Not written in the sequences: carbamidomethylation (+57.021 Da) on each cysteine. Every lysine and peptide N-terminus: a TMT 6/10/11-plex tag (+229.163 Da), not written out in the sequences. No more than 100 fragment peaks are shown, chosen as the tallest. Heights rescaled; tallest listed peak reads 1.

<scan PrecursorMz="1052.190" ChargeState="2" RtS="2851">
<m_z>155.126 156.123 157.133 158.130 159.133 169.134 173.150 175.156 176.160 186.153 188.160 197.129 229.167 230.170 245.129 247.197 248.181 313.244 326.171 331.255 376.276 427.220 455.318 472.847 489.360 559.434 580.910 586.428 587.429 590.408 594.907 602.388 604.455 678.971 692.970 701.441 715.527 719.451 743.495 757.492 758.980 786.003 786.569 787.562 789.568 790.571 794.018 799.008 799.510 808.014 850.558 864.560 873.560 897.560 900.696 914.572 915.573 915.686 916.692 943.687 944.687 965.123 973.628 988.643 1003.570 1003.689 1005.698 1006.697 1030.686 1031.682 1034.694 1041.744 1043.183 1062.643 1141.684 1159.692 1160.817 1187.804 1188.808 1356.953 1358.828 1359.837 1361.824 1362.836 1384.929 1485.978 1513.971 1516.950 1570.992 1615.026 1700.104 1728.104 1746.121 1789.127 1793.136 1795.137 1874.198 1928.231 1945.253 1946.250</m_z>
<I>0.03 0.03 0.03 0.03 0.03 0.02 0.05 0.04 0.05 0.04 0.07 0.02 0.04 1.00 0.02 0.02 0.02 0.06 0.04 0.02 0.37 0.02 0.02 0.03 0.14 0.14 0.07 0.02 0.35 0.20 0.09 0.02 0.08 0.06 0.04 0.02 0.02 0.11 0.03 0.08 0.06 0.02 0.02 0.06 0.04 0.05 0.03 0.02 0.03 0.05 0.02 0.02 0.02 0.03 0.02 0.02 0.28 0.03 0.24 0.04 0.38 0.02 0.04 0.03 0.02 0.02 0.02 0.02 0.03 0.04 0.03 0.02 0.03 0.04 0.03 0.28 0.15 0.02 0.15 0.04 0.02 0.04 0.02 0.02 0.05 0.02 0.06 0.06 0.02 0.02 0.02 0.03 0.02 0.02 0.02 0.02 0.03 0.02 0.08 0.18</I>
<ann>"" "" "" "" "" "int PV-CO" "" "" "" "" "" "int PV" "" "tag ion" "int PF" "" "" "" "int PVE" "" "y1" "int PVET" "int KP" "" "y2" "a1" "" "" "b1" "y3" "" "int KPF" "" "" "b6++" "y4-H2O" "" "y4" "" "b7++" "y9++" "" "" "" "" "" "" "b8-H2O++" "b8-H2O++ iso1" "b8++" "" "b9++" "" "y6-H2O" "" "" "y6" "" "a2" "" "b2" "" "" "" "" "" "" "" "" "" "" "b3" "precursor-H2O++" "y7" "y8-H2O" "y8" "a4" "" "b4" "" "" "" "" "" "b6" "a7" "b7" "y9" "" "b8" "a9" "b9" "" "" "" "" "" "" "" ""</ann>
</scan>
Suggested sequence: KKPFPVETLK
Est. probability: 0.99
Runners-up: -
Modifications: only the fixed ones; Monoisotopic mass: 2102.3639 Da; From protein: Titin (Ttn, A2ASS6); Precursor neutral mass: 2102.365 Da

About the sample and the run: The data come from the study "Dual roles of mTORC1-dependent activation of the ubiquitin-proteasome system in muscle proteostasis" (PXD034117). The sample analysed here came from Mus musculus. Protein digestion was performed with trypsin. Data acquired on Q Exactive HF.